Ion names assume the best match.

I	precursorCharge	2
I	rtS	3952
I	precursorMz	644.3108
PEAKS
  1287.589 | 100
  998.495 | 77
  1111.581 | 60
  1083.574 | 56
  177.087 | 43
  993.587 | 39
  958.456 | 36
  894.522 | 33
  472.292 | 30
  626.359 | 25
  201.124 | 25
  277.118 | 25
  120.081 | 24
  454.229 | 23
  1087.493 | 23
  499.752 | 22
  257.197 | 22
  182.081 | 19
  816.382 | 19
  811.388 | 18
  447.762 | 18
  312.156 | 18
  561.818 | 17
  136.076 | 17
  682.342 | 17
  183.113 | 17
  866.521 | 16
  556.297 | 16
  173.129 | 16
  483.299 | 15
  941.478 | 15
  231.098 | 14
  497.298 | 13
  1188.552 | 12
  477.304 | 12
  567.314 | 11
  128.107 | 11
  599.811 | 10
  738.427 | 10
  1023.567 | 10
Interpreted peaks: 182.081 y1; 454.229 y4; 567.314 y5; 682.342 y6; 811.388 y7; 958.456 y8; 1087.493 y9; 1188.552 y10; 201.124 b2; 183.113 b2-H2O; 312.156 b3-H2O; 816.382 b7-H2O; 173.129 a2; 120.081 imm(F); 136.076 imm(Y)
Suggested sequence: VTEFEDIKSGY
Posterior probability: 99%
Calculated mass: 1286.6030 Da | Mass error: +3.1 ppm | Precursor neutral mass: 1286.607 Da | Residues the ladder does not order: K8-G10

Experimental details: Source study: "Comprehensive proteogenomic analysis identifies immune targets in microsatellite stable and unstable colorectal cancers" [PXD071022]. This sample is of Homo sapiens origin. Experimental condition: material: primary tumor tissue (large intestine); clinical group: mucinous adenocarcinoma; extract: HLA class I peptides (W6/32 immunoprecipitation). These are peptides measured without any protease digest. For these measurements the instrument was Orbitrap Ascend.